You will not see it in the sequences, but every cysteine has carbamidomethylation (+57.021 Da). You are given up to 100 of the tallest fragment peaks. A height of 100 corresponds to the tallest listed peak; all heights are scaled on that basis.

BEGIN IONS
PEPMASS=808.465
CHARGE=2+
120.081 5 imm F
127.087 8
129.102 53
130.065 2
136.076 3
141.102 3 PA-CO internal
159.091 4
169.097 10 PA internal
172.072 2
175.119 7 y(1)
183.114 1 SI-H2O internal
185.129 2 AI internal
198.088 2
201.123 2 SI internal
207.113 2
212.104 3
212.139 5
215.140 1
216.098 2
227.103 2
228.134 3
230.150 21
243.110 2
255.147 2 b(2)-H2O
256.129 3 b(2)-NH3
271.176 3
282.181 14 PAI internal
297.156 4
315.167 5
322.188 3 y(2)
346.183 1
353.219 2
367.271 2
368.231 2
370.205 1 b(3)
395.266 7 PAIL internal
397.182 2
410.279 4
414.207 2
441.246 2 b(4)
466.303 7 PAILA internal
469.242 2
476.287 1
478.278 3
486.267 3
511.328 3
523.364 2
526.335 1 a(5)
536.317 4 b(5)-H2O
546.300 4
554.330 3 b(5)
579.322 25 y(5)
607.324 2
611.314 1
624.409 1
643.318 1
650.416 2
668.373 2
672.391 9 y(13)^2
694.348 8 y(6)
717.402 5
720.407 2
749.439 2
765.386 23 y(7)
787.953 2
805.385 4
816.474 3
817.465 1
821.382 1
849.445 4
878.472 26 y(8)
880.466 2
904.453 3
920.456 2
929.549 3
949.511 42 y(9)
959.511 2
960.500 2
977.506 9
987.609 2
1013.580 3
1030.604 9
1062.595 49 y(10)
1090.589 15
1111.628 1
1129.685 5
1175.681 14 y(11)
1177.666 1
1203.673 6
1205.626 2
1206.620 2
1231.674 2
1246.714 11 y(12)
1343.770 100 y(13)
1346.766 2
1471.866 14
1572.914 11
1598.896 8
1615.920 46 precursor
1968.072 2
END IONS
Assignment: TK[+43.0058]PAILALADGSIFR
Conf.: 65%
Other candidates: [+43.0058]-TKPAILALADGSIFR (25%)
Positional isomers that this scan does not fully resolve.
Source protein: Carbamoyl phosphate synthase small chain (carA, P38098)

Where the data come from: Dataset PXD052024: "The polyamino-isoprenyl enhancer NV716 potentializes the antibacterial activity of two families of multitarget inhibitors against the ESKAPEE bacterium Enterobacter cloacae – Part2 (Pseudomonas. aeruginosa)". Organism of origin: Pseudomonas aeruginosa BWHPSA046. Sample details: strain: PAO1; material: total cell lysate; extract: streptavidin enrichment of desthiobiotin-clicked proteins. Protein digestion was performed with trypsin. For these measurements the instrument was Q Exactive Plus. Fragment m/z values are singly charged equivalents where a charge could be assigned, and as recorded otherwise.